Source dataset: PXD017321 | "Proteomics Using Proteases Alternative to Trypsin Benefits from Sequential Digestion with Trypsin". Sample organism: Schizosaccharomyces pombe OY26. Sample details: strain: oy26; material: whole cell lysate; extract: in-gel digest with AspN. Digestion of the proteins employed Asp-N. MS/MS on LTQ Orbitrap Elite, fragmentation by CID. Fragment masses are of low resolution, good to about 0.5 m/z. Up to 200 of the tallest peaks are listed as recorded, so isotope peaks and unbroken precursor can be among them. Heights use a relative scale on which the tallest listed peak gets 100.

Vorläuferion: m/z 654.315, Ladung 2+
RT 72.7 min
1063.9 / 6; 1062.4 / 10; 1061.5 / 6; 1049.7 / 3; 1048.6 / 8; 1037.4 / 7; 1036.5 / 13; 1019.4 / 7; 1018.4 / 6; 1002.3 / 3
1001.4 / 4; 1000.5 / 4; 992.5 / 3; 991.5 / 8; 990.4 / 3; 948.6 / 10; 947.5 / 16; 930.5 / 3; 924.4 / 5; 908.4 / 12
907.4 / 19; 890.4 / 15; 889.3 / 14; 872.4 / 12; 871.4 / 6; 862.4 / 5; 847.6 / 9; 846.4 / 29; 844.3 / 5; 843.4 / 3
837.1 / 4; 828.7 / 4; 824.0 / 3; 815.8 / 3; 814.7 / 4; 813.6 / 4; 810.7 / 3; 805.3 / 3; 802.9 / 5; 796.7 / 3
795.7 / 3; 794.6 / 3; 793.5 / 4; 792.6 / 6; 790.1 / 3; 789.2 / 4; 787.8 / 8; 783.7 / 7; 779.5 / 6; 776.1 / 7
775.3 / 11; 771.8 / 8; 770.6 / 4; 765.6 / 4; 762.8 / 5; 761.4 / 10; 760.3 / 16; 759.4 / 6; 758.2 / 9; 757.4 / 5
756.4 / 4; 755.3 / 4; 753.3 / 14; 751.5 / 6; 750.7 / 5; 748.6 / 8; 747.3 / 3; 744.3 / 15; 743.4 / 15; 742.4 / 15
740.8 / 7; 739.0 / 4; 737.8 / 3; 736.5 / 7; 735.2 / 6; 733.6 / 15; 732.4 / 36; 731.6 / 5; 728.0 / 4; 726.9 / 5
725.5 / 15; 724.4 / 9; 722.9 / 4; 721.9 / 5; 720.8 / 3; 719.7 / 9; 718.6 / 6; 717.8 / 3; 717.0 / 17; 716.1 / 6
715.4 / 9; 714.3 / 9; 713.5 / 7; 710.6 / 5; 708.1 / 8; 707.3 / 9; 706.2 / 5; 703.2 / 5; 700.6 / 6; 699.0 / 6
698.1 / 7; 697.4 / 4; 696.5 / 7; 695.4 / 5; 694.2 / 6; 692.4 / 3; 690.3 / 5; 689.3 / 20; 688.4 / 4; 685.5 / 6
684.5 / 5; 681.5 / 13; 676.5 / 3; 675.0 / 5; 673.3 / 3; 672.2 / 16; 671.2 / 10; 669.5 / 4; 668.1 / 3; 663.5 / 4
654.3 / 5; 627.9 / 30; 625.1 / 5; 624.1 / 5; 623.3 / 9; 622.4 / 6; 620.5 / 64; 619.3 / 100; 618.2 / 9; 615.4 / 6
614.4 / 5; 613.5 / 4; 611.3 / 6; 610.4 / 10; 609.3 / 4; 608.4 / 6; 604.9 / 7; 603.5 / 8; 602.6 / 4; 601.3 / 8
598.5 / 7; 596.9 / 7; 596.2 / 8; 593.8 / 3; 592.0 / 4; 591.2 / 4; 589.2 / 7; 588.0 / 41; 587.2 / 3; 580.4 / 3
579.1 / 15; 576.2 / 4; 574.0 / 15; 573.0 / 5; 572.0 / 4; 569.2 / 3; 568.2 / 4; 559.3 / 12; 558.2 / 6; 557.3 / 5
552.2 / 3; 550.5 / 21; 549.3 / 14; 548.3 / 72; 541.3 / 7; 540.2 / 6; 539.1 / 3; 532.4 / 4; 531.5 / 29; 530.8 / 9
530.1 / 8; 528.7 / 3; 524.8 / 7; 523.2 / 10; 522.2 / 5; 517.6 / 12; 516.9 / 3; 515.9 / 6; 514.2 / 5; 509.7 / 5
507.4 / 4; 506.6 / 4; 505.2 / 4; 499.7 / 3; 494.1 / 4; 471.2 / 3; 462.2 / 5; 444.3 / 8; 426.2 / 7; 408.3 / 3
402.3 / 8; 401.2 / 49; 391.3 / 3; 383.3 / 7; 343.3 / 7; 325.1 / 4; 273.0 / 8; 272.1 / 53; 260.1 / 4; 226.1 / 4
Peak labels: y2 (272.1), y3 (401.2), y4 (548.3), y5 (619.3), y6 (732.4), y7 (846.4), y8 (947.5), y9 (1048.6), b3 (260.1), b5 (462.2), b6 (576.2), b7 (689.3), b8 (760.3), b9 (907.4), b10 (1036.5), y11-H2O++ (588.0), b6-H2O (558.2), b7-H2O (671.2), b7-NH3 (672.2), b8-H2O (742.4), b9-H2O (889.3), b9-NH3 (890.4), b10-H2O (1018.4), b10-NH3 (1019.4), y3 iso1 (402.3), y4 iso1 (549.3), b7-NH3 iso1 (673.3), b7 iso1 (690.3), y6 iso1 (733.6), b9 iso1 (908.4), y8 iso1 (948.6), b10 iso1 (1037.4), y9 iso1 (1049.7)
Best match: DGSTTNLAFEPR
Reliability: confident
Elemental formula: C55H86N16O21; Calculated mass: 1306.6153 Da; Backbone bonds with an ion: 8 of 11; Protein: Uncharacterized helicase C694.02 (SPAC694.02, Q9P7T8); Neutral mass: 1306.615 Da